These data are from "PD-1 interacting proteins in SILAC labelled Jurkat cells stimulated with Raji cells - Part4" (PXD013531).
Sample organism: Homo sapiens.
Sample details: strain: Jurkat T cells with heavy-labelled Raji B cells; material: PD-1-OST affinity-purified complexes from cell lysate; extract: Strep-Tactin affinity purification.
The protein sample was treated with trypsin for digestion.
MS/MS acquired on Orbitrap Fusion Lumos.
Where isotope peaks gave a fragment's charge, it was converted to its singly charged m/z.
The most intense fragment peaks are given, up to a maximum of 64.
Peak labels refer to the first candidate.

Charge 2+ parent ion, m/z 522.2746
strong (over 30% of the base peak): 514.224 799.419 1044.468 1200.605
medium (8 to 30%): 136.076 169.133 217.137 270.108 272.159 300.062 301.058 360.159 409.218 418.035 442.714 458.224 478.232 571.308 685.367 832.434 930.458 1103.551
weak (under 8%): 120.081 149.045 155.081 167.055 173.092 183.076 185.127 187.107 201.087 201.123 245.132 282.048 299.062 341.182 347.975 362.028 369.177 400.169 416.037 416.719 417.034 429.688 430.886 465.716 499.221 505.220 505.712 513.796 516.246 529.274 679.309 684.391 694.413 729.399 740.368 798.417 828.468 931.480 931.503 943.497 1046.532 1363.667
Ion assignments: y1 185.127, y2 272.159, y4 458.224, y5 571.308, y6 684.391, y7 799.419, y8 930.458, b2 245.132, b3 360.159, y3-H2O 369.177, a2 217.137
Top candidate: LMDLLADSR(+10.01)
Estimated confidence: very high, 99%
Also possible: none in contention
Modified residues: a heavy SILAC label on R9
Chemical formula: C37[13C]6H76N8[15N]4O15S
Monoisotopic mass: 1042.5356 Da
Share of listed intensity explained: 23%
Bonds covered: 7 of 8
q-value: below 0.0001
Source protein: General vesicular transport factor p115 (USO1, O60763)
Protein positions: 171-179